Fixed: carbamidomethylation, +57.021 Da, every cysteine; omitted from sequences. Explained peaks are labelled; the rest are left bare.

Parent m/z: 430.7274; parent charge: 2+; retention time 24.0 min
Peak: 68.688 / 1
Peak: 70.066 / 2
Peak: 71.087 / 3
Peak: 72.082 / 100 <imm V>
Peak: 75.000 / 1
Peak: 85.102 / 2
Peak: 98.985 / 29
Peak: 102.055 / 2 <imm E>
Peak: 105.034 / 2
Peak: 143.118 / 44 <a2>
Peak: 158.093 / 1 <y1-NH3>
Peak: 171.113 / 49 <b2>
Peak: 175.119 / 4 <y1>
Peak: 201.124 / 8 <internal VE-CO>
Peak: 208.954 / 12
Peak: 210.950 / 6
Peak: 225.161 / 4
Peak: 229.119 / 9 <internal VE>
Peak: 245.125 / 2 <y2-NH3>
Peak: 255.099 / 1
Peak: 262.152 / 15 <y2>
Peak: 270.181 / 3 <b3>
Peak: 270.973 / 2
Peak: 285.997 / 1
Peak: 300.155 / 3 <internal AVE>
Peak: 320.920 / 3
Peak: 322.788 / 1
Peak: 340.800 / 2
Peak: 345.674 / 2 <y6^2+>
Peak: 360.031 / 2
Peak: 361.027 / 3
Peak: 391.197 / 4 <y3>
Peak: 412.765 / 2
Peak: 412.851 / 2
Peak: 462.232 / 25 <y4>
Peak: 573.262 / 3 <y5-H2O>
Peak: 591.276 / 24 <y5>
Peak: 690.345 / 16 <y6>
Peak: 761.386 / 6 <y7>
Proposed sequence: VAVEAESR [almost certain]
PTMs: none
Monoisotopic mass: 859.4399 Da
Mass error: +0.3 ppm
Bonds covered: 7 of 7
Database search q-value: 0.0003
From protein: JAB1/MPN/MOV34 metalloenzyme domain-containing protein (Tc00.1047053510089.200, Q4DQZ2)
Taxon: Trypanosoma cruzi
Stretches of unproven order: none

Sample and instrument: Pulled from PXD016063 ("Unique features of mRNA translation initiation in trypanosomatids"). The study covers Leishmania tarentolae and Trypanosoma cruzi strain CL Brener. Cleavage enzyme: trypsin. Acquisition instrument: Q Exactive.